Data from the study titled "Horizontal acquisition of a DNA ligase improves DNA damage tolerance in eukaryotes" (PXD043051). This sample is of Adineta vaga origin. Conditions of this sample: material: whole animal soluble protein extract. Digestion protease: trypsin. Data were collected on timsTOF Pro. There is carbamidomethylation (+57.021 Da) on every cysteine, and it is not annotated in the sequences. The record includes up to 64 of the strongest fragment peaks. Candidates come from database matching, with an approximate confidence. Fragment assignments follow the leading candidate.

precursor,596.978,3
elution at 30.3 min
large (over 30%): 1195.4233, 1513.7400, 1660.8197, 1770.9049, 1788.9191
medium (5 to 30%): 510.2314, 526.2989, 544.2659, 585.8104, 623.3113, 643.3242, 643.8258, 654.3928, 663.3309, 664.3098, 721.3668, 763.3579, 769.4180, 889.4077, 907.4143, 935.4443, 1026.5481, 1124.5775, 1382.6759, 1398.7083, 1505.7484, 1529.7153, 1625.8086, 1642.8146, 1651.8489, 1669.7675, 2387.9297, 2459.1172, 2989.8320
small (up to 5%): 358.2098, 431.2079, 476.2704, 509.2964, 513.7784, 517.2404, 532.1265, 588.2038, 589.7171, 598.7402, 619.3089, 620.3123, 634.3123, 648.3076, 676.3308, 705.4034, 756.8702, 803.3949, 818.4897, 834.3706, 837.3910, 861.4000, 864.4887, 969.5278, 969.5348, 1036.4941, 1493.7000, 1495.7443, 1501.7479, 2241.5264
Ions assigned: {"1788.9191": "prec", "1660.8197": "y15", "1513.7400": "y14", "769.4180": "y6", "1529.7153": "b14", "1642.8146": "b15", "763.3579": "b7", "526.2989": "y4", "654.3928": "y5", "1398.7083": "y13", "907.4143": "b9", "623.3113": "b12-H2O++", "1382.6759": "b13-H2O", "585.8104": "y11++", "510.2314": "internal DKHE", "1625.8086": "b15-NH3", "643.3242": "y12++", "1026.5481": "y9", "889.4077": "b9-H2O", "619.3089": "b5", "1495.7443": "y14-H2O", "513.7784": "y9++", "634.3123": "y12-H2O++", "476.2704": "y8-H2O++", "676.3308": "b6", "864.4887": "y7-H2O", "969.5348": "y8"}
Matches:
- KFDLDGSGSIDKHELK - secure
Mods: none; Molecular formula: C78H125N21O27; Monoisotopic mass: 1787.9054 Da; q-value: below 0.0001; Order not shown by the fragments: H13-E14